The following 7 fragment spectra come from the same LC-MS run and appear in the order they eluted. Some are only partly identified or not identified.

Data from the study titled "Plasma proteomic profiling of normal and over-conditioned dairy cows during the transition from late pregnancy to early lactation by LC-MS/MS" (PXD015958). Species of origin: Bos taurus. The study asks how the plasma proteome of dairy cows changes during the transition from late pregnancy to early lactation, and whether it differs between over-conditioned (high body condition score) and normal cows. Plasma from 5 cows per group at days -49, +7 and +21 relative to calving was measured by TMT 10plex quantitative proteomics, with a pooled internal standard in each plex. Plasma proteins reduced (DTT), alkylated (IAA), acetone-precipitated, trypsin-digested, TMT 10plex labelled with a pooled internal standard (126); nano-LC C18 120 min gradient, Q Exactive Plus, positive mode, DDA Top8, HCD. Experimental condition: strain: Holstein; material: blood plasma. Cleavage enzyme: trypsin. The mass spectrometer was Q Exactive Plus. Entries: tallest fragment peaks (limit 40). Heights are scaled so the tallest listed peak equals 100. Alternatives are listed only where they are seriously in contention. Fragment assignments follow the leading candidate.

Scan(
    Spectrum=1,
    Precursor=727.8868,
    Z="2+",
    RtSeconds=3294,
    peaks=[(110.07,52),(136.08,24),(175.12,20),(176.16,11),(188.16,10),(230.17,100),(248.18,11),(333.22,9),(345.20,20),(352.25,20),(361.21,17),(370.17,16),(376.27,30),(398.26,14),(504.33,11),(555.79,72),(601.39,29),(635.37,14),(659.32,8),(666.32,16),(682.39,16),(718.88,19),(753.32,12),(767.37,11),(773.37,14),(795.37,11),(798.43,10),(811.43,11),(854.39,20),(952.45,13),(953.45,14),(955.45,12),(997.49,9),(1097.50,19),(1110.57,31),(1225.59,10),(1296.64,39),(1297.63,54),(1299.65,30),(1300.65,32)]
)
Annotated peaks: 376.27: y1 +K[+229.1629], 811.43: y4 +E[+21.9819]HF, 997.49: y6 +GE, 1110.57: y7 +L, 555.79: y7++, 345.20: b1 +[+229.1629]-D, 795.37: b5, 767.37: a5, 718.88: precursor-H2O++, 110.07: imm(H), 230.17: whole tag
Proposed peptides:
1. [+229.1629]-DLGEEHFK[+229.1629] + a sodium ion in place of a proton (+21.982 Da) (site open) [0.90]

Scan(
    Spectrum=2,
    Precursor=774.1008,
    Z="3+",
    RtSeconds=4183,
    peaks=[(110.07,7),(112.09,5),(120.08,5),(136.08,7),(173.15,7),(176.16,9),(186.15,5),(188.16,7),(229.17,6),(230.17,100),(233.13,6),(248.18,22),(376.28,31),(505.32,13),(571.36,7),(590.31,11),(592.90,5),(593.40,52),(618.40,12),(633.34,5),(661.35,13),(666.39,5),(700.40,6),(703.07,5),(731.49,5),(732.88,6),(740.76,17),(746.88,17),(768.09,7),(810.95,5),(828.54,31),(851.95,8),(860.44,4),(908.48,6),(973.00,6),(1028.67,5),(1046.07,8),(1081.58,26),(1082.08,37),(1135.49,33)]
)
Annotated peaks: 376.28: y1 +K[+229.1629], 505.32: y2 +E, 618.40: y3 +L, 731.49: y4 +L, 828.54: y5 +P, 593.40: y6++ +K[+229.1629], 810.95: y9++ +C[+57.0215]C[+57.0215]D, 571.36: b2 +[+229.1629]-LK[+100.0160], 700.40: b3 +E, 860.44: b4 +C[+57.0215], 1135.49: b6 +C[+57.0215]D, 746.88: b7++ +K[+229.1629], 851.95: b9++ +PL, 908.48: b10++ +L, 768.09: precursor-H2O+++, 230.17: whole tag
Proposed peptides:
1. [+229.1629]-LK[+100.0160]EC[+57.0215]C[+57.0215]DK[+229.1629]PLLEK[+229.1629] [0.85]

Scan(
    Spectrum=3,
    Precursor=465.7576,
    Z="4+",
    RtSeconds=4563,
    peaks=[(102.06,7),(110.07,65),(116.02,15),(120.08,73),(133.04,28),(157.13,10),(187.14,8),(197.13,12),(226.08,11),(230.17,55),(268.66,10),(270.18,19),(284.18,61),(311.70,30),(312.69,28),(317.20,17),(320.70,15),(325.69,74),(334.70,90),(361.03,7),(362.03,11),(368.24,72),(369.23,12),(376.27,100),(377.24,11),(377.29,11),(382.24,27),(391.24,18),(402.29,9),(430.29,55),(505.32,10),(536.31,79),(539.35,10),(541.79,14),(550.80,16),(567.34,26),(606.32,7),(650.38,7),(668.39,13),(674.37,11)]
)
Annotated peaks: none
Proposed peptides: unassigned

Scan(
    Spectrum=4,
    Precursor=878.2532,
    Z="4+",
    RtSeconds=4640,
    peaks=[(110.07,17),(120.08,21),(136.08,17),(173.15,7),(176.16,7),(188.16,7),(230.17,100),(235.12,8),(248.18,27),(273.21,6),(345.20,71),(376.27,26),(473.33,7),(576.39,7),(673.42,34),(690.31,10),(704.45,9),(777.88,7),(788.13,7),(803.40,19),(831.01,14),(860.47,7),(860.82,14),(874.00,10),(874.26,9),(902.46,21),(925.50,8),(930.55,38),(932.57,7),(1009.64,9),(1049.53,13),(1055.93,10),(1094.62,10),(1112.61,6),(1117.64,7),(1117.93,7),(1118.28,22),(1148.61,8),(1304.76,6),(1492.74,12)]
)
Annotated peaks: 376.27: y1 +K[+229.1629], 576.39: y3 +TV, 704.45: y4 +Q, 930.55: y6 +PE, 831.01: y10++, 1009.64: y11++ +K[+229.1629], 673.42: y11+++, 788.13: y14+++ +QTD, 1304.76: y16++ +FV, 1055.93: y21+++, 345.20: b1 +[+229.1629]-N[+0.9840], 690.31: b4 +EES, 803.40: b5 +L, 902.46: b6 +V, 1049.53: b7 +F, 1148.61: b8 +V, 1492.74: b11 +QTD, 925.50: b12++ +K[+229.1629], 860.82: b16+++, 874.00: precursor-NH3++++, 120.08: imm(F), 136.08: imm(Y), 230.17: whole tag
Proposed peptides:
1. [+229.1629]-N[+0.9840]EESLVFVQTDK[+229.1629]PIYK[+229.1629]PEQTVK[+229.1629] [0.99]

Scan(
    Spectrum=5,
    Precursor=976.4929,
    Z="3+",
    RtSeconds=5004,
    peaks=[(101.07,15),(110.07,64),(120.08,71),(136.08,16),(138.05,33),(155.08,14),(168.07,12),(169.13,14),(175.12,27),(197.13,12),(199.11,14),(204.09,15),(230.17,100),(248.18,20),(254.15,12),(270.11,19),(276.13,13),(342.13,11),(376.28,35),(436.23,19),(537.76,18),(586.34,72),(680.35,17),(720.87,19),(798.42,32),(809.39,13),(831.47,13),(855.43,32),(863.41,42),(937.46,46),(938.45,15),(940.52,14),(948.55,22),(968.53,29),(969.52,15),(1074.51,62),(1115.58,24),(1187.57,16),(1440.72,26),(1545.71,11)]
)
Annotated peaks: 175.12: y1 +R, 436.23: y4 +GGF, 680.35: y6 +MI, 809.39: y7 +E, 937.46: y8 +Q, 1074.51: y9 +H, 537.76: y9++, 1187.57: y10 +I, 1440.72: y13 +GPV, 720.87: y13++, 586.34: b2 +[+229.1629]-QK[+100.0160], 798.42: b4 +PD, 855.43: b5 +G, 968.53: b6 +I, 1115.58: b7 +F, 940.52: a6, 155.08: GP internal, 169.13: PV-CO internal, 197.13: PV internal, 254.15: GPV internal, 270.11: PDG internal, 276.13: FQ internal, 101.07: imm(Q), 110.07: imm(H), 120.08: imm(F), 230.17: whole tag
Proposed peptides:
1. [+229.1629]-QK[+100.0160]PDGIFQEDGPVIHQEMIGGFR [0.90]

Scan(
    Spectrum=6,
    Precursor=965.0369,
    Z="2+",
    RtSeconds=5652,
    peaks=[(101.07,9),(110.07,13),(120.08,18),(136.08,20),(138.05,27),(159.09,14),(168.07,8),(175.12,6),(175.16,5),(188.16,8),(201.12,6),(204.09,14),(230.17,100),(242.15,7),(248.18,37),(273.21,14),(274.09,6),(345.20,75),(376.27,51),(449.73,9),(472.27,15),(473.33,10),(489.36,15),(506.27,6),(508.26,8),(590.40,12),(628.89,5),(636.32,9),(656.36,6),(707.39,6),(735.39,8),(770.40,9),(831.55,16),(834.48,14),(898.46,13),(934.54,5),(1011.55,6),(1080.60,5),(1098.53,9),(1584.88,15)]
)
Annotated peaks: 376.27: y1 +K[+229.1629], 489.36: y2 +L, 590.40: y3 +T, 831.55: y6 +AGL, 1584.88: y13, 345.20: b1 +[+229.1629]-N[+0.9840], 508.26: b2 +Y, 636.32: b4 +AG, 735.39: b5 +V, 1098.53: b8 +FTD, 707.39: a5, 242.15: AGL internal, 120.08: imm(F), 136.08: imm(Y), 230.17: whole tag
Proposed peptides:
1. [+229.1629]-N[+0.9840]YAGVFTDAGLTLK[+229.1629] [0.99]

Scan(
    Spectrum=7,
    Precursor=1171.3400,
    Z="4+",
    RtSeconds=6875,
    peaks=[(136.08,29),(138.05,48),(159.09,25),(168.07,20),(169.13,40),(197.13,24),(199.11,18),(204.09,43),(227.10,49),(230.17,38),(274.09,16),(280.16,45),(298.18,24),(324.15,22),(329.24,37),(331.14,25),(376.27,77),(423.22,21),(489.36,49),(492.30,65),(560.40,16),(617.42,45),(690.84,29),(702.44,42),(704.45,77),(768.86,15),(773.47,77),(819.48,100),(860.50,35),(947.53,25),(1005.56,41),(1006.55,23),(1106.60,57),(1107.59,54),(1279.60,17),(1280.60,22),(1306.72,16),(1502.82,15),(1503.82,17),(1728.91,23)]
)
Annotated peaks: 376.27: y1 +K[+229.1629], 489.36: y2 +L, 1728.91: y12, 773.47: b5, 136.08: imm(Y), 159.09: imm(W), 230.17: whole tag
Proposed peptides:
1. [+229.1629]-SPFLVEQFQEYFLGGLEDMAFWSTNIYHLTSYM[+15.9949]LK[+229.1629] as its M+3 isotope [0.30]
2. [+229.1629]-SPFLVEQFQEYFLGGLEDM[+15.9949]AFWSTNIYHLTSYMLK[+229.1629] as its M+3 isotope [0.15]
3. [+229.1629]-SPFLVEQFQEYFLGGLEDMAFWSTNIYH[+15.9949]LTSYMLK[+229.1629] as its M+3 isotope [0.10]